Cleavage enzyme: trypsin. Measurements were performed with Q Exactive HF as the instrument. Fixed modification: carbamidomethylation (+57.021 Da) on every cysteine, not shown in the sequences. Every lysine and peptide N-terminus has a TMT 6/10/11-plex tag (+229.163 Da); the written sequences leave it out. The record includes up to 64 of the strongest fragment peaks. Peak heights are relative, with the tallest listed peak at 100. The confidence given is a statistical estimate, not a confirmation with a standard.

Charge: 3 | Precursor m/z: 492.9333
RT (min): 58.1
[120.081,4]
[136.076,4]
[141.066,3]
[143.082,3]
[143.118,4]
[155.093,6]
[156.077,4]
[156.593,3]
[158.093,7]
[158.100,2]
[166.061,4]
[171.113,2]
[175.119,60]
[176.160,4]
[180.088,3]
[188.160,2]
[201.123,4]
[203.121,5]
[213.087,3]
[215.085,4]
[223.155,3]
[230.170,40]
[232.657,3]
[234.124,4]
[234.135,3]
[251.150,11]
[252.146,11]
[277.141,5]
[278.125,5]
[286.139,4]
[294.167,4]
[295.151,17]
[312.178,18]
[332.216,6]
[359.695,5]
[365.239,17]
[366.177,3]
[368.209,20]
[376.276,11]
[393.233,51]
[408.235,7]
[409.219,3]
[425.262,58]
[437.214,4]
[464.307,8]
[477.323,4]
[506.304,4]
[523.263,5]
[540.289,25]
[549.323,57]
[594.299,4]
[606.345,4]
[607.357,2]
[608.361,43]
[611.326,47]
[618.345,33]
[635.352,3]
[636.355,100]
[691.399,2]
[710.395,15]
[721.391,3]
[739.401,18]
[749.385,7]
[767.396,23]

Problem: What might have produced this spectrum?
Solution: YVGSMVADIHR (0.99)

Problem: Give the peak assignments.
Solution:
- b4, 636.355
- y1, 175.119
- y3, 425.262
- b3, 549.323
- b1, 393.233
- y5, 611.326
- a4, 608.361
- cleaved tag, 230.170
- b4-H2O, 618.345
- y4, 540.289
- b5, 767.396
- a5, 739.401
- y2, 312.178
- a1, 365.239
- y2-NH3, 295.151
- y6, 710.395
- int IH, 251.150
- a2, 464.307
- y1-NH3, 158.093
- y3-NH3, 408.235
- b5-H2O, 749.385
- y4-NH3, 523.263
- int VA-CO, 143.118
- int VAD, 286.139
- imm. Y, 136.076
- int ADIH, 437.214
- y2-H2O, 294.167
- y5-NH3, 594.299
- int DIH, 366.177
- int IH-CO, 223.155
- y2++, 156.593
- int VA, 171.113

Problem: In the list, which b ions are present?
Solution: b1, b3, b4 and b5.

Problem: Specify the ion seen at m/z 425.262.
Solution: Assignment for m/z 425.262: y3, i.e. the last 3 residues (IHR), charge 1+.

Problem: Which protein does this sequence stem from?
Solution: Fructose-1,6-bisphosphatase 1 (Fbp1, Q9QXD6), residues 245 to 255.